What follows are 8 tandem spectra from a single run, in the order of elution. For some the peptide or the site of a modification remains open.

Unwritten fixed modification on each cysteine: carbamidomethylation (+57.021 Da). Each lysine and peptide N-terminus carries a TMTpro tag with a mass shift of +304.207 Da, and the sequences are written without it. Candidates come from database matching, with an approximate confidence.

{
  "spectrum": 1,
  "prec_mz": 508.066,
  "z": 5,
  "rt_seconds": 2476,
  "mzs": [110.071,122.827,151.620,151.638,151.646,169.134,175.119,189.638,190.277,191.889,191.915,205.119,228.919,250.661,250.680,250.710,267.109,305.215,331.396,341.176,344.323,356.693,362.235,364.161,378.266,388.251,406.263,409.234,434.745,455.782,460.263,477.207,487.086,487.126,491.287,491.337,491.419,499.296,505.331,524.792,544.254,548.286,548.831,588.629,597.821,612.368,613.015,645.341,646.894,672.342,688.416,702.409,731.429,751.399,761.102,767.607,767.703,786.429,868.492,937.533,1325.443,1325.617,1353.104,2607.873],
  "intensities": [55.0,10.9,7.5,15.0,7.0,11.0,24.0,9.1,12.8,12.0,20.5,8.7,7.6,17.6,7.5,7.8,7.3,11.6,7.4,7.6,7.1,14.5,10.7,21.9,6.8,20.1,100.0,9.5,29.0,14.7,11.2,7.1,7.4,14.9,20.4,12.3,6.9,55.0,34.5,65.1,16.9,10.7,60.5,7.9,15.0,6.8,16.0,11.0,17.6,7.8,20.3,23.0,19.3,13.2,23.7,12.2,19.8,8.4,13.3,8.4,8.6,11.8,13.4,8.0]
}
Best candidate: TVPEHPT(ph)PVVSKS(ph)PHR, confident, 98%
Formula: C94[13C]14H178N26[15N]4O35P2
Calculated monoisotopic mass: 2535.2897 Da
Explained intensity: 52%
Backbone bonds with an ion: 8 of 15
Neutral mass: 2535.294 Da
Peaks accounted for: 175.119 (y1 +R) | 409.234 (y3 +PH) | 205.119 (y3(2+)) | 548.286 (y6(2+) +SKS(ph)) | 597.821 (y7(2+) +V) | 406.263 (b1 +T) | 505.331 (b2 +V) | 731.429 (b4 +PE) | 868.492 (b5 +H) | 434.745 (b5(2+)) | 455.782 (y5-98(2+)) | 499.296 (y6-98(2+)) | 548.831 (y7-98(2+)) | 646.894 (y9-98(2+)) | 524.792 (b7-98(2+)) | 378.266 (a1) | 267.109 (EH internal) | 364.161 (PEH internal) | 110.071 (Imm-H) | 305.215 (tag ion)

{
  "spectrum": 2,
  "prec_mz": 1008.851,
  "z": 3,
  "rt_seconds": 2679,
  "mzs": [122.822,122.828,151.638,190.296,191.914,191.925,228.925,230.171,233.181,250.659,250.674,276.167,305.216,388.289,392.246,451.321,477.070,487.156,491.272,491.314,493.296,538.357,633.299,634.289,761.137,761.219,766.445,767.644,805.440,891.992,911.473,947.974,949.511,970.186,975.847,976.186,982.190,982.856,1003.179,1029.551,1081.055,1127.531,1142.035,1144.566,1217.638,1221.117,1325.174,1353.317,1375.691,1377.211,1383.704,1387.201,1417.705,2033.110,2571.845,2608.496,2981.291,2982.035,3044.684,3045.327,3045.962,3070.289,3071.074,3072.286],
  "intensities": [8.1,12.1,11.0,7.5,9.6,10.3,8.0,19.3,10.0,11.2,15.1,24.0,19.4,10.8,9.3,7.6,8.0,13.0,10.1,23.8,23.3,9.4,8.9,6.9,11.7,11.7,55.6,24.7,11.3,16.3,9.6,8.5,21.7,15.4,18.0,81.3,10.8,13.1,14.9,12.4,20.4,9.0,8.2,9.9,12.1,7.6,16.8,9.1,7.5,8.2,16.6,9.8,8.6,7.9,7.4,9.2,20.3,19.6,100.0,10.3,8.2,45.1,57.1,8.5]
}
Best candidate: STPSQVTSEEKDGHS(ph)PMSK, fairly confident, 90%
Formula: C106[13C]21H210N27[15N]6O46PS
Calculated monoisotopic mass: 3023.5093 Da
Explained intensity: 31%
Backbone bonds with an ion: 8 of 18
Neutral mass: 3023.531 Da
Peaks accounted for: 451.321 (y1 +K) | 538.357 (y2 +S) | 766.445 (y4 +PM) | 1127.531 (y7 +GHS(ph)) | 392.246 (b1 +S) | 493.296 (b2 +T) | 805.440 (b5 +PSQ) | 891.992 (b11(2+)) | 949.511 (b12(2+) +D) | 1029.551 (y7-98) | 1144.566 (y8-98) | 1217.638 (y17-98(2+)) | 1081.055 (b15-98(2+)) | 976.186 (precursor-98(3+)) | 1003.179 (precursor-17(3+)) | 305.216 (tag ion)

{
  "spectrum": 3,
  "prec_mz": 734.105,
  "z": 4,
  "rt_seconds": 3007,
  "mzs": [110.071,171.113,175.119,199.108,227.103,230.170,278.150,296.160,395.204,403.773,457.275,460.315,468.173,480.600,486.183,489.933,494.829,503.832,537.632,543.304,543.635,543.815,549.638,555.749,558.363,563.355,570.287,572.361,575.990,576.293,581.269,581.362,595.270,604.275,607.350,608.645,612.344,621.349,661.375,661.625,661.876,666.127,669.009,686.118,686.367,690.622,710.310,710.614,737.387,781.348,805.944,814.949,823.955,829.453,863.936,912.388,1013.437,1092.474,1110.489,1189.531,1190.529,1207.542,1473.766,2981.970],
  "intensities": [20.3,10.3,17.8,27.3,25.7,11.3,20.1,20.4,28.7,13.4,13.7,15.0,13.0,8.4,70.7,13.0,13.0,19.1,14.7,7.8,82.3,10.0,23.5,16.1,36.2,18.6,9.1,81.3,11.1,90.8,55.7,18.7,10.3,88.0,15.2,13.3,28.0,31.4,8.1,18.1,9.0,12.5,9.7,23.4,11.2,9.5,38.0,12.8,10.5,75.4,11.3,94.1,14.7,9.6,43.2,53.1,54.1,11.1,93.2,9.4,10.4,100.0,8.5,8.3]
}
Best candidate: KS(ph)ISHPESGDPPTMAEGEGYR, confident, 98%
Formula: C110[13C]14H196N29[15N]4O44PS
Calculated monoisotopic mass: 2932.3923 Da
Explained intensity: 73%
Backbone bonds with an ion: 11 of 20
Neutral mass: 2932.391 Da
Peaks accounted for: 175.119 (y1 +R) | 395.204 (y3 +GY) | 581.269 (y5 +GE) | 710.310 (y6 +E) | 781.348 (y7 +A) | 912.388 (y8 +M) | 1013.437 (y9 +T) | 1110.489 (y10 +P) | 555.749 (y10(2+)) | 1207.542 (y11 +P) | 604.275 (y11(2+)) | 621.349 (b5(2+)) | 489.933 (b7(3+) +PE) | 863.936 (b10(2+) +SGD) | 576.293 (b10(3+)) | 608.645 (b11(3+) +P) | 1092.474 (y10-18) | 1189.531 (y11-18) | 595.270 (y11-18(2+)) | 403.773 (b2-98(2+)) | 460.315 (b3-98(2+)) | 503.832 (b4-98(2+)) | 543.815 (b4-18(2+)) | 572.361 (b5-98(2+)) | 612.344 (b5-18(2+)) | 814.949 (b10-98(2+)) | 171.113 (PT-28 internal) | 199.108 (PT internal) | 227.103 (PE internal) | 278.150 (PPT-18 internal) | 296.160 (PPT internal) | 486.183 (PESGD internal) | 110.071 (Imm-H) | 1190.529 (y11-18 13C)

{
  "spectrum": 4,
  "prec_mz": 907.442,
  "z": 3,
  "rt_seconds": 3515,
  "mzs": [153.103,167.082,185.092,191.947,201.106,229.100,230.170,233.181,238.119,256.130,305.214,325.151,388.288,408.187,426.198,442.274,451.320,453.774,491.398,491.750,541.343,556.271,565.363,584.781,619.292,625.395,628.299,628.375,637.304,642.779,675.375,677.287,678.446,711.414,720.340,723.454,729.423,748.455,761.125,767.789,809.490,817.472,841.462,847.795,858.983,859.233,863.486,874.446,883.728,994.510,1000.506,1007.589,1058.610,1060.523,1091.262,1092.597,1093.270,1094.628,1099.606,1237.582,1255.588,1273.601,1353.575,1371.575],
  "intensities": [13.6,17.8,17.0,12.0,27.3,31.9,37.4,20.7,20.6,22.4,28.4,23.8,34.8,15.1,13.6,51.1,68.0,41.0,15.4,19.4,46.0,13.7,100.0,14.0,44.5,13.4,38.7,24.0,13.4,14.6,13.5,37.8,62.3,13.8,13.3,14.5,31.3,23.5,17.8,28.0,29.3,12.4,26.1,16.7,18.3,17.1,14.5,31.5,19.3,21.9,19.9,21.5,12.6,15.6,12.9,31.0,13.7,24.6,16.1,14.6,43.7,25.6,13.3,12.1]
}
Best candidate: HVSTSS(ph)DEGSPSASTPMINK, tentative, 50%; or HVSTS(ph)SDEGSPSASTPMINK, tentative, 45%
Neutral mass: 2719.304 Da
Peaks accounted for, assuming the first: 451.320 (y1 +K) | 565.363 (y2 +N) | 678.446 (y3 +I) | 809.490 (y4 +M) | 453.774 (y5(2+) +P) | 1007.589 (y6 +T) | 1094.628 (y7 +S) | 675.375 (y10(2+) +PSA) | 442.274 (b1 +H) | 541.343 (b2 +V) | 628.375 (b3 +S) | 729.423 (b4 +T) | 642.779 (b9(2+)) | 1371.575 (b10 +S) | 711.414 (b4-18) | 1000.506 (b7-98) | 1273.601 (b10-98) | 1353.575 (b10-18) | 637.304 (b10-98(2+)) | 677.287 (b10-18(2+)) | 167.082 (SP-18 internal) | 185.092 (SP internal) | 201.106 (PM-28 internal) | 229.100 (PM internal) | 238.119 (PSA-18 internal) | 256.130 (PSA internal) | 305.214 (tag ion)

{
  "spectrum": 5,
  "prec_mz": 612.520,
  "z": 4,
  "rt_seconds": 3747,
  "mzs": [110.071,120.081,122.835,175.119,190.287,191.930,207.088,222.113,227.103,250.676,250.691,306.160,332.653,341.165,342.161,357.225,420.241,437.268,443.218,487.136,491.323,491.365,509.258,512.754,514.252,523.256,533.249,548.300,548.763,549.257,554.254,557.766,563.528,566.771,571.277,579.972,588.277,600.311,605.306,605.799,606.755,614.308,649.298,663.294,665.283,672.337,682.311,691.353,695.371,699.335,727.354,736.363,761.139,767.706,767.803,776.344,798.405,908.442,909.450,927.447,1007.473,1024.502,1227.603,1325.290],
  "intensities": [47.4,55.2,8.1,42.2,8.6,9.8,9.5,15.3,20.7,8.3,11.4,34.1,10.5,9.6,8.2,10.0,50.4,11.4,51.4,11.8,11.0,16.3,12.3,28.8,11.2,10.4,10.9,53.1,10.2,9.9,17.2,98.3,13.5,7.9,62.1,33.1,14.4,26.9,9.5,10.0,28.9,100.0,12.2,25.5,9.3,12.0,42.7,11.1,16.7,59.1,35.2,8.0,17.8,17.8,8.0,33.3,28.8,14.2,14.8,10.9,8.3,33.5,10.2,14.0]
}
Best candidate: DQFGS(ph)SHS(ph)LPEVQQHMR, tentative, 50%; or DQFGSS(ph)HS(ph)LPEVQQHMR, tentative, 45%
Neutral mass: 2446.051 Da
Peaks accounted for, assuming the first: 175.119 (y1 +R) | 306.160 (y2 +M) | 443.218 (y3 +H) | 222.113 (y3(2+)) | 571.277 (y4 +Q) | 699.335 (y5 +Q) | 798.405 (y6 +V) | 927.447 (y7 +E) | 1024.502 (y8 +P) | 512.754 (y8(2+)) | 420.241 (b1 +D) | 548.300 (b2 +Q) | 695.371 (b3 +F) | 554.254 (y4-17) | 682.311 (y5-17) | 1007.473 (y8-17) | 672.337 (y11-98(2+)) | 908.442 (b6-98) | 523.256 (b7-98(2+)) | 606.755 (b8-98(2+)) | 663.294 (b9-98(2+)) | 776.344 (b11-98(2+)) | 227.103 (PE internal) | 110.071 (Imm-H) | 120.081 (Imm-F) | 909.450 (b6-98 13C)

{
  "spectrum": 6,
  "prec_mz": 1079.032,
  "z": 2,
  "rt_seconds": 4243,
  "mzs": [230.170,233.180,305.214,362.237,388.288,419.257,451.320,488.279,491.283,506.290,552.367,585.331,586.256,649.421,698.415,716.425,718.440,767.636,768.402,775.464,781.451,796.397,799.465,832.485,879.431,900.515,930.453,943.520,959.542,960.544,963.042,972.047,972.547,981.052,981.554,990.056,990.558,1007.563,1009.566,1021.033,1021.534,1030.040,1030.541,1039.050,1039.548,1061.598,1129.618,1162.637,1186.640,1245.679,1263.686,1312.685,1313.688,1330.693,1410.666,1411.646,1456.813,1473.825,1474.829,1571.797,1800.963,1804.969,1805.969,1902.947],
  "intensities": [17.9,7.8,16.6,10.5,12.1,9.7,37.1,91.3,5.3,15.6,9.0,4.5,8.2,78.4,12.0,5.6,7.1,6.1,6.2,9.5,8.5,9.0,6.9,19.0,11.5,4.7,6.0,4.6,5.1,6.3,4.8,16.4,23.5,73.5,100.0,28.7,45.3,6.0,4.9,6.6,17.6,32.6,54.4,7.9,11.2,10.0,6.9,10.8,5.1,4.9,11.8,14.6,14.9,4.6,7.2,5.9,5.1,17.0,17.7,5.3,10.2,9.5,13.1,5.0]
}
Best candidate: GGS(ph)PLTTTQGGS(ph)PTK, confident, 99%
Formula: C73[13C]14H149N19[15N]4O35P2
Calculated monoisotopic mass: 2156.0413 Da
Explained intensity: 50%
Backbone bonds with an ion: 7 of 14
Neutral mass: 2156.049 Da
Peaks accounted for: 451.320 (y1 +K) | 552.367 (y2 +T) | 649.421 (y3 +P) | 1571.797 (y12) | 362.237 (b1 +G) | 419.257 (b2 +G) | 586.256 (b3 +S(ph)) | 796.397 (b5 +PL) | 718.440 (y4-98) | 775.464 (y5-98) | 832.485 (y6-98) | 960.544 (y7-98) | 1061.598 (y8-98) | 1162.637 (y9-98) | 1263.686 (y10-98) | 1473.825 (y12-98) | 488.279 (b3-98) | 585.331 (b4-98) | 698.415 (b5-98) | 799.465 (b6-98) | 879.431 (b6-18) | 900.515 (b7-98) | 1129.618 (b9-98) | 1186.640 (b10-98) | 1410.666 (b12-98) | 768.402 (a5) | 1030.040 (precursor-98(2+)) | 305.214 (tag ion) | 1030.541 (precursor-98(2+) 13C) | 1474.829 (y12-98 13C)

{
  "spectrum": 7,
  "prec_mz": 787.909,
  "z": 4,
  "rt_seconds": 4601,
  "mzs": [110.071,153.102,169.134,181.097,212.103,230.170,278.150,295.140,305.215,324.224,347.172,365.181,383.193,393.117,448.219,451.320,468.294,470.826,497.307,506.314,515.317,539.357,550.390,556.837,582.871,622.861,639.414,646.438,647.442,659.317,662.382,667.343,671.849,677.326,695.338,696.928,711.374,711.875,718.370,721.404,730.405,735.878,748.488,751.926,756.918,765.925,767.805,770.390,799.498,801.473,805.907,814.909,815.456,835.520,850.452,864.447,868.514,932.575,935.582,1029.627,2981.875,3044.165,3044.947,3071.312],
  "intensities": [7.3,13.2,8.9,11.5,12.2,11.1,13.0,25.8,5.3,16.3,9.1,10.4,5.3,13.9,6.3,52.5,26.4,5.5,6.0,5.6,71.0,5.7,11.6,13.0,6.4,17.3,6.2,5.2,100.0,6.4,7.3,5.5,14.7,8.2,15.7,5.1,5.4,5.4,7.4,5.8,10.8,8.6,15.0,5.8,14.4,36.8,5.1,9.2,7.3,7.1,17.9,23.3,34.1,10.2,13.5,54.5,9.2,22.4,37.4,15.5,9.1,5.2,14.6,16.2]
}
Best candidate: EKS(ph)PPDQSAVPNT(ph)PPSTPVK, confident, 99%
Formula: C114[13C]21H223N27[15N]6O47P2
Calculated monoisotopic mass: 3147.6076 Da
Explained intensity: 68%
Backbone bonds with an ion: 11 of 19
Neutral mass: 3147.607 Da
Peaks accounted for: 451.320 (y1 +K) | 550.390 (y2 +V) | 647.442 (y3 +P) | 324.224 (y3(2+)) | 748.488 (y4 +T) | 835.520 (y5 +S) | 932.575 (y6 +P) | 1029.627 (y7 +P) | 515.317 (y7(2+)) | 711.374 (y10(2+) +PNT(ph)) | 671.849 (b6(2+)) | 735.878 (b7(2+) +Q) | 814.909 (b9(2+) +SA) | 864.447 (b10(2+) +V) | 506.314 (y7-18(2+)) | 556.837 (y8-98(2+)) | 662.382 (y10-98(2+)) | 935.582 (b3-98) | 468.294 (b3-98(2+)) | 622.861 (b6-98(2+)) | 730.405 (b8-98(2+)) | 770.390 (b8-18(2+)) | 765.925 (b9-98(2+)) | 805.907 (b9-18(2+)) | 815.456 (b10-98(2+)) | 212.103 (PN internal) | 383.193 (PPST internal) | 393.117 (PNT(ph) internal) | 305.215 (tag ion) | 711.875 (y10(2+) 13C)

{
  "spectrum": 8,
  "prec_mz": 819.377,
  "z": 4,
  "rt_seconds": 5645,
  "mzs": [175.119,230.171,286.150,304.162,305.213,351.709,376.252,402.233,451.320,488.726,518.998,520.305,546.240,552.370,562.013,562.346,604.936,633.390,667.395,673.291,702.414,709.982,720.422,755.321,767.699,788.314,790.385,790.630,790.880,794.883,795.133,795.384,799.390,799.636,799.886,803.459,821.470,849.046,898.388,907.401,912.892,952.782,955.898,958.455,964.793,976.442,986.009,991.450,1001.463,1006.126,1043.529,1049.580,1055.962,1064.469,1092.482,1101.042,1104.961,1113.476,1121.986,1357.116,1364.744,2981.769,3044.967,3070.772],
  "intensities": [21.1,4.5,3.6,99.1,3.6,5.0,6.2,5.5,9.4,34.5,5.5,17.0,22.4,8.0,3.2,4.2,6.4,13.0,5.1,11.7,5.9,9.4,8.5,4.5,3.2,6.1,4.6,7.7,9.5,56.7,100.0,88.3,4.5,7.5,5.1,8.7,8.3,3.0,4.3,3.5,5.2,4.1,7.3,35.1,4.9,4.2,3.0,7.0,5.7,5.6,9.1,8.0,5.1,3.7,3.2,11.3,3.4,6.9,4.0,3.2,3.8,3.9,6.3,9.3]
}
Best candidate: AGSISTLDSLDFARYS(ph)DDGNRETDER, leaning, 80%; or AGSISTLDS(ph)LDFARYSDDGNRETDER, doubtful, 15%
Neutral mass: 3273.479 Da
Peaks accounted for, assuming the first: 175.119 (y1 +R) | 304.162 (y2 +E) | 976.442 (y8) | 488.726 (y8(2+)) | 546.240 (y9(2+) +D) | 376.252 (b1 +A) | 520.305 (b3 +GS) | 633.390 (b4 +I) | 720.422 (b5 +S) | 821.470 (b6 +T) | 1049.580 (b8 +LD) | 286.150 (y2-18) | 1064.469 (y18-98(2+)) | 1121.986 (y19-98(2+)) | 702.414 (b5-18) | 803.459 (b6-18) | 986.009 (b16-98(2+)) | 1043.529 (b17-98(2+)) | 1101.042 (b18-98(2+)) | 794.883 (precursor-98(4+)) | 305.213 (tag ion) | 795.133 (precursor-98(4+) 13C) | 795.384 (precursor-98(4+) 13C2)

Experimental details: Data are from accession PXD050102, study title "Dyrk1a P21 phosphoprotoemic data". The origin of the sample is Mus musculus. Conditions of this sample: material: whole brain; time: postnatal day 21; extract: phosphopeptide immunoaffinity enrichment. Digestion of the proteins employed trypsin. Fragmentation: HCD; instrument: Orbitrap Fusion.